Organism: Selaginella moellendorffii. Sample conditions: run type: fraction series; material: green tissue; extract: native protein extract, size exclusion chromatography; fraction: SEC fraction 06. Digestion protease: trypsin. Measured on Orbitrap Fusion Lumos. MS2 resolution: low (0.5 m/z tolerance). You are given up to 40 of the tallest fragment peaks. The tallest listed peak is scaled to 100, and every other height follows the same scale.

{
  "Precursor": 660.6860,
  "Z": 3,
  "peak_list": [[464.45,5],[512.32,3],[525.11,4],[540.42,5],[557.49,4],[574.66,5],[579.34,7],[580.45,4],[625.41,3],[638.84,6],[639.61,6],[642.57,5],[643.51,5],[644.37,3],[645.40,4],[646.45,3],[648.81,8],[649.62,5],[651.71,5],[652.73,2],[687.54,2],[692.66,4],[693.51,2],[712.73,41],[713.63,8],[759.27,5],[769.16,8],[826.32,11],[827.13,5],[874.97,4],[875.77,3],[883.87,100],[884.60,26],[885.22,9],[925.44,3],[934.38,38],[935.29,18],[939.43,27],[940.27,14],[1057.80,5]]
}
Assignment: LTDNLFEVIDKLDFAAR (confident)
PTMs: none | Calculated mass: 1979.0364 Da | Explained intensity: 52% | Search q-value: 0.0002 | Precursor neutral mass: 1979.036 Da | Order taken from the database: E7-V8, I9-L12, F14-R17
Fragment annotation:
y15++ 883.87
y12++ 712.73
y16++ 934.38
y14++ 826.32
y13++ 769.16
y5 579.34
y11++ 638.84
y4 464.45
y9++ 525.11
b5 557.49